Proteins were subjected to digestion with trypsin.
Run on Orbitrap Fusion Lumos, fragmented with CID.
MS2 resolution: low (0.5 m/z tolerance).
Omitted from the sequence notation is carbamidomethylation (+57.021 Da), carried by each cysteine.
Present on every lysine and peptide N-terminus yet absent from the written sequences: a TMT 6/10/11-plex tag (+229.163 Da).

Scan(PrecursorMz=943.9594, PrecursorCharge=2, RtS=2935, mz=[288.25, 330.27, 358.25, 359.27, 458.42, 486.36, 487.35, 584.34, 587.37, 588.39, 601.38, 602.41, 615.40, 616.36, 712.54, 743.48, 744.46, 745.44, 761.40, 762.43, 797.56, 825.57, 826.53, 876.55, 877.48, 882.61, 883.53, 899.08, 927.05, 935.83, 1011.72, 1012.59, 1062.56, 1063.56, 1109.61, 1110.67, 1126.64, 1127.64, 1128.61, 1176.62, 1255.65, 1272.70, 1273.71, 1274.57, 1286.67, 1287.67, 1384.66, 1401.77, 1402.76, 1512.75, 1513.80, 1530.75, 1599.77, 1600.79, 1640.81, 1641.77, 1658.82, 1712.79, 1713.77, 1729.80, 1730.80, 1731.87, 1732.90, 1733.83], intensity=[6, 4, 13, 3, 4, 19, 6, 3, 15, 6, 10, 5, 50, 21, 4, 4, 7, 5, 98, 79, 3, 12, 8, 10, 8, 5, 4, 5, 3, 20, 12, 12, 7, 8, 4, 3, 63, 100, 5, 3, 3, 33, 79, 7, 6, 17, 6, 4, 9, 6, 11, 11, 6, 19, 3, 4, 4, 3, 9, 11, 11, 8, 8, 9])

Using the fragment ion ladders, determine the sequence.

Taking the precursor at m/z 943.9594 with its charge of 2+, we get a neutral mass of 1885.904 Da.

The y series is read from the C-terminus and starts from water plus a proton (19.018):
y2 288.25: +269.23 = a gap (could be L/I + R, in either order)
y? 601.38: +313.13 = an open gap
y? 761.40: +160.02 = C(+57.02)
y? 876.55: +115.15 = D
y? 1062.56: +186.01 = a gap (could be W, or A + D, or E + G, or S + V, in either order)
y? 1272.70: +210.14 = a gap (could be L/I + P, in either order)
y? 1401.77: +129.07 = E
From the last y ion to the whole peptide (MH+): 485.14 = perhaps Q + Q, after taking off the terminal +229.16

Starting from a proton (1.007), the b series reads from the N-terminus:
b1 358.25: +357.24 = Q with the terminal +229.16
b2 486.36: +128.11 = Q
b3 615.40: +129.04 = E
b4 712.54: +97.14 = P
b5 825.57: +113.03 = L/I
b6 882.61: +57.04 = G
b7 1011.72: +129.11 = E
b8 1126.64: +114.92 = D
b9 1286.67: +160.03 = C(+57.02)
b? 1599.77: +313.10 = an open gap
b? 1712.79: +113.02 = L/I
Last b ion to whole peptide (MH+, less water): 156.11 = R

These steps get as far as QQEPLGEDC[313.10]LR, leaving the gaps open. L stands for leucine or isoleucine, which have the same mass.

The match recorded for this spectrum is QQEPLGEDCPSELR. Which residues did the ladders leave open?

313.10 = PSE (calculated 313.127)
Peptide mass: 1885.904 Da (calculated).

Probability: 0.99
Identified fragments:
ion	m/z
y2	288.25
a1	330.27
b1	358.25
b1 isotope	359.27
a2	458.42
b2	486.36
y5-NH3	584.34
a3	587.37
y5	601.38
y5 isotope	602.41
b3	615.40
b3 isotope	616.36
b4	712.54
y6-H2O	743.48
y6-NH3	744.46
y6-NH3 isotope	745.44
y6	761.40
a5	797.56
b5	825.57
b5 isotope	826.53
y7	876.55
b6	882.61
precursor-NH3++	935.83
b7	1011.72
y9	1062.56
b8-NH3	1109.61
b8-NH3 isotope	1110.67
b8	1126.64
y11-NH3	1255.65
y11	1272.70
b9	1286.67
y12-NH3	1384.66
y12	1401.77
y13-NH3	1512.75
b12	1599.77
b13	1712.79